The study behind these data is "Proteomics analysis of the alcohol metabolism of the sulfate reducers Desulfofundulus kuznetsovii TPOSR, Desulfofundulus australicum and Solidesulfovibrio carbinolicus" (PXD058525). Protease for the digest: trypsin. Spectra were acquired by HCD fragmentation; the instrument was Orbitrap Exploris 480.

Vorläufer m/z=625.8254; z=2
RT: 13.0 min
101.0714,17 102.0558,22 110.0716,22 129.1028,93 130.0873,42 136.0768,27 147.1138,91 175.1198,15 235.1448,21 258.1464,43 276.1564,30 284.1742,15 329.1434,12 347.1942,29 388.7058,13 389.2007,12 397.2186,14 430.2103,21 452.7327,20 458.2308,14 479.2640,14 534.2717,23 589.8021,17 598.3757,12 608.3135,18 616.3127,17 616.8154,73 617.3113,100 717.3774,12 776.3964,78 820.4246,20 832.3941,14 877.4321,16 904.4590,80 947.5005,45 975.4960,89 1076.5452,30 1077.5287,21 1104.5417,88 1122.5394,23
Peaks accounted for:
101.07	immonium Q
102.06	immonium E
129.10	y1-H2O
130.09	y1-NH3
136.08	immonium Y
147.11	y1
235.14	a2
258.15	y2-H2O
276.16	y2
347.19	y3
388.71	b6++
452.73	b7++
458.23	y4-NH3
534.27	b4
616.82	precursor-H2O++
617.31	precursor-NH3++
717.38	y6
776.40	b6
904.46	b7
947.50	a8
975.50	b8
1076.55	a9
1104.54	b9
Candidate: YVRDLEQAEK (confidence 99%)
Elemental formula: C54H87N15O19 | Calculated mass: 1249.6303 Da | Precursor mass error: +4.8 ppm | Intensity explained: 79% | Bond coverage: 5 of 9 | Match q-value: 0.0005 | Measured neutral mass: 1249.636 Da | Residues the ladder does not order: Y1-D4, L5-E6